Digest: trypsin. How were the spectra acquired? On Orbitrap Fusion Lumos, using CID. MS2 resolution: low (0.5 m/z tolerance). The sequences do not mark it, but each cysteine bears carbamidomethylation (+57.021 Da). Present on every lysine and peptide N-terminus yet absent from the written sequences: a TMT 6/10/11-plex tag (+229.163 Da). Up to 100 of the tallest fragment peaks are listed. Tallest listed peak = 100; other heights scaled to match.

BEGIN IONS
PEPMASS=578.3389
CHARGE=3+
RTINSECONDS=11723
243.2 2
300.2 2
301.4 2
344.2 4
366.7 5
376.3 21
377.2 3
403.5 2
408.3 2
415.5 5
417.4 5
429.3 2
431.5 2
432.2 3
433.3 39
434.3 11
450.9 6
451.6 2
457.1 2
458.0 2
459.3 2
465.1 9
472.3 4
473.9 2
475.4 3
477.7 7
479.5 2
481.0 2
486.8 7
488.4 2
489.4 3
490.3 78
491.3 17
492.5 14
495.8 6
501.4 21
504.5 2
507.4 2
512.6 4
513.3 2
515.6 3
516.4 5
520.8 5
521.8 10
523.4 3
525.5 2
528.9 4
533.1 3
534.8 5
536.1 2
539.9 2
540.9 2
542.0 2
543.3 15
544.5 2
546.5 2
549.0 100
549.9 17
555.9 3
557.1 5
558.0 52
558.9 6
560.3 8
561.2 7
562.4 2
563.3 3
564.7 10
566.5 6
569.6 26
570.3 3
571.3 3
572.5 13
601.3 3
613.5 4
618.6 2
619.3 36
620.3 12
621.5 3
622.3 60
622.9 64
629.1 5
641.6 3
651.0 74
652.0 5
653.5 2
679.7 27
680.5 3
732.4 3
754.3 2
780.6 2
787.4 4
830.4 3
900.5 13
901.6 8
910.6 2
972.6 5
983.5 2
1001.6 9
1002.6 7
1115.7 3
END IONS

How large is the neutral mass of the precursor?
Result 1731.995 Da; calc: (m/z − 1.00728) × 3.

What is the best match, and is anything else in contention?
LSDLEITLEGGK [0.98]

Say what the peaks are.
  549.0 b8-H2O 2+
  490.3 y3
  651.0 b10 2+
  622.3 b9 2+
  558.0 b8 2+
  433.3 y2
  619.3 y4
  679.7 b11 2+
  501.4 b7 2+
  376.3 y1
  491.3 y3 isotope
  900.5 b6
  572.5 p-H2O 3+
  620.3 y4 isotope
  434.3 y2 isotope
  1001.6 b7
  901.6 b6 isotope
  1002.6 b7 isotope
  417.4 y6 2+
  787.4 b5
  472.3 y3-H2O
  601.3 y4-H2O
  377.2 y1 isotope
  732.4 y5
  983.5 b7-H2O

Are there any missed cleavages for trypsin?
Zero.

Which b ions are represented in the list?
b5, b6, b7, b8, b9, b10 and b11.

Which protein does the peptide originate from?
FERM domain containing kindlin 2 (Fermt2, A0A8I6G699), residues 597 to 608.